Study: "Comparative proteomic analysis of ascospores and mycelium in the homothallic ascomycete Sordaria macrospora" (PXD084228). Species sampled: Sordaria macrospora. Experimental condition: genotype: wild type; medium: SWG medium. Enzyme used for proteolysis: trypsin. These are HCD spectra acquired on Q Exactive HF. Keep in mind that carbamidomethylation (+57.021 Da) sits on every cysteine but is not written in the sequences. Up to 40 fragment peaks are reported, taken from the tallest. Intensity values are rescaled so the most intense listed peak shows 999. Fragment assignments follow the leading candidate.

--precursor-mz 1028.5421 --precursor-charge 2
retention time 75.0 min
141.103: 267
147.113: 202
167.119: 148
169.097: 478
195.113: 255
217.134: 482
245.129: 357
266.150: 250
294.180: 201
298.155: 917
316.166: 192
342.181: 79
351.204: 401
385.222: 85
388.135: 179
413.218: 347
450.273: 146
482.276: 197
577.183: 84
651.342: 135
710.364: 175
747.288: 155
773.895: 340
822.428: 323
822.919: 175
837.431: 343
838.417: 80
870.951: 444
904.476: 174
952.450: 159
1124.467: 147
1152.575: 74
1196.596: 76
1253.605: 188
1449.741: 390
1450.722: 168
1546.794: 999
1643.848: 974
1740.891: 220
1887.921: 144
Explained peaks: 147.11 -> y1, 294.18 -> y2, 351.20 -> y3, 450.27 -> y4, 651.34 -> y6, 837.43 -> y7, 952.45 -> y8, 1152.58 -> y10, 1253.61 -> y11, 1449.74 -> y13, 1546.79 -> y14, 773.90 -> y14++, 1643.85 -> y15, 822.43 -> y15++, 1740.89 -> y16, 870.95 -> y16++, 169.10 -> b2, 316.17 -> b3, 413.22 -> b4, 904.48 -> b9, 298.16 -> b3-H2O, 141.10 -> a2, 385.22 -> a4, 167.12 -> int. PP-CO, 195.11 -> int. PP, 217.13 -> int. PF-CO, 245.13 -> int. PF, 342.18 -> int. PFP
Sequence: APFPPPPVTSIDWSNVGFK
Confidence: probable, 90%
Mods: none
Elemental formula: C99H142N22O26
Theoretical neutral mass: 2055.0466 Da
Intensity explained: 84%
Bonds covered: 14 of 18
Protein match: Branched-chain amino acid aminotransferase (SMACR_01473, A0A8S8ZVB6)
Position in protein: 2-20
Observed mass: 2055.070 Da
Residues whose order the peaks leave open: A1-P2, P7-V8, S10-I11, S14-N15